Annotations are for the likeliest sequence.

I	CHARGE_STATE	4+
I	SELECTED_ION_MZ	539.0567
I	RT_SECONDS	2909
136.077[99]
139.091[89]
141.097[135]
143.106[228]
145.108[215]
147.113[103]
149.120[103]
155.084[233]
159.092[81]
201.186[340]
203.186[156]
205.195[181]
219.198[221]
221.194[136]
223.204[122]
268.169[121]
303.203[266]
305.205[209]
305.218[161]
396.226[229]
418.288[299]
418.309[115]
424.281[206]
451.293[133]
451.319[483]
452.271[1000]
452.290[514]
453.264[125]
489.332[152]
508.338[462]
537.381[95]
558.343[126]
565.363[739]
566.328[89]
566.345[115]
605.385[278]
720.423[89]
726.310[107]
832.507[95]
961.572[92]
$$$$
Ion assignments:
* 451.319 = y1 +K[+304.2054]
* 508.338 = y2 +G
* 605.385 = y3 +P
* 303.203 = y3++
* 452.290 = b1 +[+304.2054]-F
* 565.363 = b2 +I
* 832.507 = b5 +PGL
* 424.281 = a1
* 537.381 = a2
* 396.226 = int. PGLQ
Sequence: [+304.2054]-FIPGLQMLSDAAPGK[+304.2054] 90%
Modified residues: an iTRAQ 8-plex tag on the N-terminus and an iTRAQ 8-plex tag on K15
Precursor mass error: -9.2 ppm
Matched intensity: 39%
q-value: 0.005
Protein's organism: Felis catus
Neutral mass: 2152.198 Da
Stretches of unproven order: P3-L5, Q6-A12

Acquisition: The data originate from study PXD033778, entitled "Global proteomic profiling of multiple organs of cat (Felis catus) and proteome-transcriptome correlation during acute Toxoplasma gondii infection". The material is from Felis catus. Recorded for this sample: time: 7 days post-infection. Digestion of the proteins employed trypsin. MS used: TripleTOF 5600.